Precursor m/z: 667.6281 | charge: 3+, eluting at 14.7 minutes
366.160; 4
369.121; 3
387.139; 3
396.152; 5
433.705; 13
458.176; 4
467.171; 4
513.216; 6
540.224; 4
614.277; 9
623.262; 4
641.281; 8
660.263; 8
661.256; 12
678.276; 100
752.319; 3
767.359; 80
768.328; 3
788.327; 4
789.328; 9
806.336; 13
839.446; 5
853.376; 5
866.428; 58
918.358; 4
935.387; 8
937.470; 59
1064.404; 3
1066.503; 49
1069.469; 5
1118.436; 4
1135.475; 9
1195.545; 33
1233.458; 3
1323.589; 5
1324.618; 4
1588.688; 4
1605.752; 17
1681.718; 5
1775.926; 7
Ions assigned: 540.22 = b5, 614.28 = y6-CH4SO, 660.26 = y6-H2O, 661.26 = y6-NH3, 678.28 = y6, 767.36 = b7, 788.33 = y7-H2O, 806.34 = y7, 866.43 = b8, 918.36 = y8-NH3, 935.39 = y8, 937.47 = b9, 1064.40 = y9, 1066.50 = b10, 1118.44 = y10-NH3, 1135.48 = y10, 1195.55 = b11, 1323.59 = b12, 1588.69 = b15-NH3, 1605.75 = b15
ID: PPTEDQVVAEEQPNATM(+15.99)E (90%)
Modifications: oxidation on M17; Molecular formula: C82H129N21O35S; Calculated monoisotopic mass: 1999.8681 Da; Error: -2.8 ppm; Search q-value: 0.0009; Protein's organism: Caenorhabditis elegans; Precursor neutral mass: 1999.862 Da; Order not fixed by the main ion series: P1-D5, Q6-V7, P13-A15, T16-E18

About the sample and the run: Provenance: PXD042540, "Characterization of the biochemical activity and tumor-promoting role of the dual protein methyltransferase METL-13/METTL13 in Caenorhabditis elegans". Derived from Caenorhabditis elegans. Digestion was done with Glu-C.